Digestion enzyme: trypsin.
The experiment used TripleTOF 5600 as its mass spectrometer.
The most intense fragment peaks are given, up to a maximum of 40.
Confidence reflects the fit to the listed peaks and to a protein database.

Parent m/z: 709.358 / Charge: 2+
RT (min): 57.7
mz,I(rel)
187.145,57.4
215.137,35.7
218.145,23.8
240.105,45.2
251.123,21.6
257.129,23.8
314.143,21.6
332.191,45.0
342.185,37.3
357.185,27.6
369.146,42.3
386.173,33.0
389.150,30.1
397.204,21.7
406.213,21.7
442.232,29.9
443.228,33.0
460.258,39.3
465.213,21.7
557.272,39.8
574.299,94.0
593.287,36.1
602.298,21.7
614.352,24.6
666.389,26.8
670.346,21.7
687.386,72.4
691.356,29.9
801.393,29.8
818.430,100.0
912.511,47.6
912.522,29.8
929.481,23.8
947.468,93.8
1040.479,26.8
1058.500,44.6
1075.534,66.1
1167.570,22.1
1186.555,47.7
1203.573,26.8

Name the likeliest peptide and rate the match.
TLQQEMINQNAK
Match probability: 99%
Competing matches: -

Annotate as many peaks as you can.
187.145  a(2)+
215.137  b(2)+
332.191  y(3)+
389.150  int. QEM
443.228  y(4)-NH3+
460.258  y(4)+
557.272  y(5)-NH3+
574.299  y(5)+
593.287  y(10)-H2O++
602.298  y(10)++
670.346  y(6)-NH3+
687.386  y(6)+
801.393  y(7)-NH3+
818.430  y(7)+
947.468  y(8)+
1058.500  y(9)-NH3+
1075.534  y(9)+
1186.555  y(10)-NH3+
1203.573  y(10)+

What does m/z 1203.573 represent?
m/z 1203.573 is y(10)+: the last 10 residues (QQEMINQNAK), charge 1+.

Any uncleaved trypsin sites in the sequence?
Missed cleavages: none.